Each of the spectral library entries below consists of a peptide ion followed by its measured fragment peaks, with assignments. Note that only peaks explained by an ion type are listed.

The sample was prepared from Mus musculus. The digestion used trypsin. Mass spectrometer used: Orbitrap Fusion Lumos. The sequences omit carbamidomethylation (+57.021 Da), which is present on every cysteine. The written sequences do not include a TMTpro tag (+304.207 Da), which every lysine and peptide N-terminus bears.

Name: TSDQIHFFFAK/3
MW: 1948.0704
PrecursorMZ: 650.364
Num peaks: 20
110.071 712 immonium H
120.081 149 immonium F
257.139 76 int(HF-CO)
285.134 115 int(HF)
305.214 235 tag ion
406.262 97 b1
451.320 654 y1
522.357 316 y2
608.321 440 b3
669.425 307 y3
708.383 120 a4
736.379 999 b4
816.493 341 y4
821.468 212 a5
849.463 892 b5
958.527 119 a6
963.561 213 y5
986.522 460 b6
1100.619 64 y6
1133.590 98 b7
Estimated confidence: near certain, 99%